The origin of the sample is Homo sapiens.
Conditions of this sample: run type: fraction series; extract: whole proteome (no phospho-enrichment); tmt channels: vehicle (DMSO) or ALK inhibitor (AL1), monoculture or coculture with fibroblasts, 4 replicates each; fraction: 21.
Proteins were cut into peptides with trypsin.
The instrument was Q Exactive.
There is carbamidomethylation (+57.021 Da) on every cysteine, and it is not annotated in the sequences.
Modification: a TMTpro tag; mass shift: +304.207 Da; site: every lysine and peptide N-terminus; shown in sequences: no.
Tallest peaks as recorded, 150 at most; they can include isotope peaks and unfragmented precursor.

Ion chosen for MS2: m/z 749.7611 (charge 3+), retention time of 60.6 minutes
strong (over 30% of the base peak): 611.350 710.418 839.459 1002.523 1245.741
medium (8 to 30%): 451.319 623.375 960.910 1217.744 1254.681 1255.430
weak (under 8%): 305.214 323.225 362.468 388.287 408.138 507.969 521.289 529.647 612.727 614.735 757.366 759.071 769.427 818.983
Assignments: 451.32 (y1), 611.35 (y2), 710.42 (y3), 839.46 (y4), 1002.52 (y5), 1245.74 (b9), 623.38 (b9++), 769.43 (b11++), 1217.74 (a9), 408.14 (int. DYE), 305.21 (intact tag)
Proposed sequence: RGVVTLLSDYEVCK
Estimated confidence: highly likely, 90%
Modifications: only the fixed ones | Molecular formula: C87[13C]14H169N21[15N]4O29S | Intensity explained: 79% | Backbone bonds with an ion: 5 of 13 | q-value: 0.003 | Source protein: mRNA turnover protein 4 homolog (MRTO4, Q9UKD2) | Position in protein: 164-177 | Precursor neutral mass: 2246.261 Da | Residues the ladder does not order: R1-D9